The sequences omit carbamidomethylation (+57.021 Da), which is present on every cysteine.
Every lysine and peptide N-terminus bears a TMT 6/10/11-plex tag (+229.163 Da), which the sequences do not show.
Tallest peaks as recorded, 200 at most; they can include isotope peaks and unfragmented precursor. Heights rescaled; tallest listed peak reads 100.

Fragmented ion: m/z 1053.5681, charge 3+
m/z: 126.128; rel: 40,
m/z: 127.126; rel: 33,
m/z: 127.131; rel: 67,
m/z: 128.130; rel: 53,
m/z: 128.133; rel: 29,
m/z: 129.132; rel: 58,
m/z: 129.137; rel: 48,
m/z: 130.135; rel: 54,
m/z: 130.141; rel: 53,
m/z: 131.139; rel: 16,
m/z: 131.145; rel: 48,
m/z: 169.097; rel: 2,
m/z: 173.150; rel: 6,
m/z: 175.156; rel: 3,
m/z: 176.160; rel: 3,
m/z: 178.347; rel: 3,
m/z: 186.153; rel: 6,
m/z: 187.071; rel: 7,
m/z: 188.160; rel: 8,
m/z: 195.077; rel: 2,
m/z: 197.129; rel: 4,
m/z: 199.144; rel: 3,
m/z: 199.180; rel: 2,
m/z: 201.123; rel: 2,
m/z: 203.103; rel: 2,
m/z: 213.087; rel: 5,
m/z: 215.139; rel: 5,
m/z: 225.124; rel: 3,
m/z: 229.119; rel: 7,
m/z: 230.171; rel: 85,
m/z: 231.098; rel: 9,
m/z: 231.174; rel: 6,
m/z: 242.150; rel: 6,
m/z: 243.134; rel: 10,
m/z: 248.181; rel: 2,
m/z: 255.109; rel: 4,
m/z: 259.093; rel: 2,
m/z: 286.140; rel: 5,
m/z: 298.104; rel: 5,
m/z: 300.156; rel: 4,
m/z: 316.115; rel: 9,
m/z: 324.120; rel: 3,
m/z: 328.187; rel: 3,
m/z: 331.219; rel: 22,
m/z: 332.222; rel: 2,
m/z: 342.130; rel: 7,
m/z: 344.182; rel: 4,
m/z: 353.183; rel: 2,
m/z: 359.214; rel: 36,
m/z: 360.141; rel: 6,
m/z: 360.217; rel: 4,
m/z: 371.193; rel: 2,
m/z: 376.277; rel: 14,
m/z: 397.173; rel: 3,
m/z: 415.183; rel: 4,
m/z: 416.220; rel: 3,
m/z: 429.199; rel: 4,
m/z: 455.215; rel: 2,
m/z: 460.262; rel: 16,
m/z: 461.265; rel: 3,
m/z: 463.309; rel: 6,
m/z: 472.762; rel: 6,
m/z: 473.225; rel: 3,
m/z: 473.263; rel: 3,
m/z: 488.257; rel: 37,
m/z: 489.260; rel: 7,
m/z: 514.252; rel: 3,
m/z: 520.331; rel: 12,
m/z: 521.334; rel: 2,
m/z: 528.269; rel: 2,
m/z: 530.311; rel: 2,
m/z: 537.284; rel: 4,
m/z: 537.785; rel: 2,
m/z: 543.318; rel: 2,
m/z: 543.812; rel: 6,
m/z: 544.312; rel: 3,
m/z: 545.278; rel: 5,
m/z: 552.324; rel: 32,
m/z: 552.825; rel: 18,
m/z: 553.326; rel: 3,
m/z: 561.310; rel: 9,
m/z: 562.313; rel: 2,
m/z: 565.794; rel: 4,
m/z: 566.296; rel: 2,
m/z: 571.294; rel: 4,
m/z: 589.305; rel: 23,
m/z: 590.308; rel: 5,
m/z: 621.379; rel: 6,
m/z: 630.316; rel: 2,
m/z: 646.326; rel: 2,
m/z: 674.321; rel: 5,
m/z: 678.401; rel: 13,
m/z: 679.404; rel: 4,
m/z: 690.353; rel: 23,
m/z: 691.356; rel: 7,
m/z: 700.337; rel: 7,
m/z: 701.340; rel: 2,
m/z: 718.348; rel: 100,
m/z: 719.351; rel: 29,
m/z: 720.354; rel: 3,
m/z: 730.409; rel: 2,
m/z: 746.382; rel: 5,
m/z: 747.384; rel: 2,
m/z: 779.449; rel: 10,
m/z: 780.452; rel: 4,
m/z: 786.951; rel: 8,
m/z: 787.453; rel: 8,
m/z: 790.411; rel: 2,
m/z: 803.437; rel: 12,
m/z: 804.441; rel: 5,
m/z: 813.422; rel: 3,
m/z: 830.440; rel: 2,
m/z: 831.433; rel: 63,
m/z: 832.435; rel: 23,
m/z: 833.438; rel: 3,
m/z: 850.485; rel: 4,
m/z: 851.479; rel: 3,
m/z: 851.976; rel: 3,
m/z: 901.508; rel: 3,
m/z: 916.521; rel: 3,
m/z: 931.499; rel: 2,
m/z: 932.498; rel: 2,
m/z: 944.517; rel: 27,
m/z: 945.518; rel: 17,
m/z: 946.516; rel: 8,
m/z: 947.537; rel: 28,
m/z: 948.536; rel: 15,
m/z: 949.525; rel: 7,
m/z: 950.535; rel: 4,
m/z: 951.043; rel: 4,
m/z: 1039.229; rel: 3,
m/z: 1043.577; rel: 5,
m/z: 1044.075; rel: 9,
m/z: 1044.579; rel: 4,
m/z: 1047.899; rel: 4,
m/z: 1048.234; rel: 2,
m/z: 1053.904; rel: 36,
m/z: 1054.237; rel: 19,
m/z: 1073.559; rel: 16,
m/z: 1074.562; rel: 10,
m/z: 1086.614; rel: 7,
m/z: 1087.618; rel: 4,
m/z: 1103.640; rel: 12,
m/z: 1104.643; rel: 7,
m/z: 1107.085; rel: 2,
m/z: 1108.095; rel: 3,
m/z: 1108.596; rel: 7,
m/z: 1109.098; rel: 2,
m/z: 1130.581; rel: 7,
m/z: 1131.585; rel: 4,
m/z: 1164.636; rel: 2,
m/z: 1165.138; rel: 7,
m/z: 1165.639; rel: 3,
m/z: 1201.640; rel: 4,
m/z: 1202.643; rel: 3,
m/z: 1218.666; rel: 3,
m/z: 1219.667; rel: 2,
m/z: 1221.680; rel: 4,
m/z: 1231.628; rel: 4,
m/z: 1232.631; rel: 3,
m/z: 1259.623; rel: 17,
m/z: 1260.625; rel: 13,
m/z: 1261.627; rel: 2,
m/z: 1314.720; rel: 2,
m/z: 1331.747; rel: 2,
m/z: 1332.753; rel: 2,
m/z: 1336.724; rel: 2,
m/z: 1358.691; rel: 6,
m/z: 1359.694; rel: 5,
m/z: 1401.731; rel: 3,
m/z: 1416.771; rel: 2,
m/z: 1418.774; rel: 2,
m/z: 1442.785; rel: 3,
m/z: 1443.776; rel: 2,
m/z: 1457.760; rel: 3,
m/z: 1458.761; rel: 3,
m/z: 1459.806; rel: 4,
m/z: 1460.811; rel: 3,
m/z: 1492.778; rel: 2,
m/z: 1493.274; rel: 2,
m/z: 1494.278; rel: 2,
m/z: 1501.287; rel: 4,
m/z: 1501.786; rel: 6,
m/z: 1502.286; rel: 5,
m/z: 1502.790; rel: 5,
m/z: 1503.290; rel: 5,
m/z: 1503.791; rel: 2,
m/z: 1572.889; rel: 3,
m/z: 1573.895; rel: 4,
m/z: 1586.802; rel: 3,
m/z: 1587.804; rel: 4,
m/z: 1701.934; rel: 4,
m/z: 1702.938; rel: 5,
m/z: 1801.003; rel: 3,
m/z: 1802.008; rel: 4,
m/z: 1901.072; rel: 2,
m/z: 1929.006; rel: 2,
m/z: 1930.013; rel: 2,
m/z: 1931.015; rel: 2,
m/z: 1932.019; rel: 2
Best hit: EETEIIEGEVVEIQIDRPATGTGSK - 0.99
Mods: only the fixed ones | Residues the ladder does not order: none
Peaks accounted for: 126.128 reporter ion, 127.126 reporter ion, 127.131 reporter ion, 128.130 reporter ion, 128.133 reporter ion, 129.132 reporter ion, 129.137 reporter ion, 130.135 reporter ion, 130.141 reporter ion, 131.139 reporter ion, 131.145 reporter ion, 169.097 internal-PA, 187.071 internal-EG, 199.144 internal-VV, 201.123 internal-EV-CO, 203.103 internal-ET-CO, 213.087 internal-ET-H2O, 215.139 internal-EI-CO, 225.124 internal-EI-H2O, 229.119 internal-EV, 230.171 whole tag, 231.098 internal-ET, 231.174 whole tag 13C, 242.150 internal-IQ, 243.134 internal-EI, 286.140 internal-GEV, 298.104 internal-EGE-H2O, 300.156 internal-IEG, 316.115 internal-EGE, 328.187 internal-EVV, 331.219 a1, 332.222 a1 13C, 342.130 internal-ETE-H2O, 344.182 internal-TEI, 353.183 internal-EIQ-H2O, 359.214 b1, 360.141 internal-ETE, 360.217 b1 13C, 371.193 internal-EIQ, 376.277 y1, 415.183 internal-EGEV, 429.199 internal-IEGE, 460.262 a2, 461.265 a2 13C, 463.309 y2, 473.225 internal-ETEI, 488.257 b2, 489.260 b2 13C, 520.331 y3, 521.334 y3 13C, 543.318 y9-H2O(2+), 543.812 y9-NH3(2+), 544.312 y9-NH3(2+) 13C, 552.324 y9(2+), 552.825 y9(2+) 13C, 553.326 y9(2+) 13C2, 561.310 a3, 562.313 a3 13C, 571.294 b3-H2O, 589.305 b3, 590.308 b3 13C, 621.379 y4, 678.401 y5, 679.404 y5 13C, 690.353 a4, 691.356 a4 13C, 700.337 b4-H2O, 701.340 b4-H2O 13C, 718.348 b4, 719.351 b4 13C, 720.354 b4 13C2, 730.409 y12(2+), 779.449 y6, 780.452 y6 13C, 786.951 y13(2+), 787.453 y13(2+) 13C, 803.437 a5, 804.441 a5 13C, 813.422 b5-H2O, 831.433 b5, 832.435 b5 13C, 833.438 b5 13C2, 850.485 y7, 916.521 a6, 944.517 b6, 945.518 b6 13C, 946.516 b6 13C2, 947.537 y8, 948.536 y8 13C, 1043.577 y18(2+), 1044.075 y18(2+) 13C, 1044.579 y18(2+) 13C2, 1047.899 precursor-NH3(3+), 1048.234 precursor-NH3(3+) 13C, 1073.559 b7, 1074.562 b7 13C, 1086.614 y9-NH3, 1087.618 y9-NH3 13C, 1103.640 y9, 1104.643 y9 13C, 1108.095 y19(2+), 1108.596 y19(2+) 13C, 1109.098 y19(2+) 13C2, 1130.581 b8, 1131.585 b8 13C, 1164.636 y20(2+), 1201.640 y10-NH3, 1202.643 y10-NH3 13C, 1218.666 y10, 1219.667 y10 13C, 1231.628 a9, 1232.631 a9 13C, 1259.623 b9, 1260.625 b9 13C, 1261.627 b9 13C2, 1314.720 y11-NH3, 1331.747 y11, 1332.753 y11 13C, 1358.691 b10, 1359.694 b10 13C, 1442.785 y12-NH3, 1443.776 y12-NH3 13C, 1457.760 b11, 1458.761 b11 13C, 1459.806 y12, 1460.811 y12 13C, 1572.889 y13, 1573.895 y13 13C, 1586.802 b12, 1587.804 b12 13C, 1701.934 y14, 1702.938 y14 13C, 1801.003 y15, 1802.008 y15 13C

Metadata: Organisms in this study: Homo sapiens and Mus musculus. Recorded for this sample: material: patient-derived xenograft tumor; clinical group: ER-positive breast cancer; fraction: 05. Protease for the digest: trypsin. Note that the data were acquired on LTQ Orbitrap with HCD fragmentation.